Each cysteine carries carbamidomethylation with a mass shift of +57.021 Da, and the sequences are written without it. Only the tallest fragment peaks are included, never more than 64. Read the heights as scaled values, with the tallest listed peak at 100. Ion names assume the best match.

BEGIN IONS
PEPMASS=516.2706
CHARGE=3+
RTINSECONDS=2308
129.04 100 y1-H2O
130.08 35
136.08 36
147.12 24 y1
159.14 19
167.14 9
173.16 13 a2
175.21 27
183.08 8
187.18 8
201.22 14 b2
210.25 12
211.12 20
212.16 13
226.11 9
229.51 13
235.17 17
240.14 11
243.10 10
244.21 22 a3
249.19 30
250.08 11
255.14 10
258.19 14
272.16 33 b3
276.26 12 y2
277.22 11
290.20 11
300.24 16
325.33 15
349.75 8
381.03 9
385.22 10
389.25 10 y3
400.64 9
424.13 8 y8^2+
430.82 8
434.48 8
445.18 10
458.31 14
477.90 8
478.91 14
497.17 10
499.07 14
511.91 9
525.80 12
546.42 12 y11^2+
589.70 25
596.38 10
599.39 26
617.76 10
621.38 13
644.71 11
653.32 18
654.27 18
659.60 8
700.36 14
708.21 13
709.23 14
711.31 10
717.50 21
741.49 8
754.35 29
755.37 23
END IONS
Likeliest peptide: AEASPSSAAVSSLIEK [high, 99%]
Elemental formula: C65H111N17O26
Precursor mass error: +0.9 ppm
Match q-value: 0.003
Species: Homo sapiens
Precursor neutral mass: 1545.790 Da

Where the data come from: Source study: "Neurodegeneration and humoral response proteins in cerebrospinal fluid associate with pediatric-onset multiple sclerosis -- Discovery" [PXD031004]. Organism of origin: Homo sapiens. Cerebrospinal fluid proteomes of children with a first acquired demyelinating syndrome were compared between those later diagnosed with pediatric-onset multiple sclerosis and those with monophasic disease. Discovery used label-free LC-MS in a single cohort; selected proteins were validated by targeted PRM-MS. Recorded for this sample: material: cerebrospinal fluid; time: first demyelinating attack. Digestion was done with trypsin. Which instrument? Orbitrap Fusion. Low-resolution MS/MS; allow 0.5 m/z on fragment masses.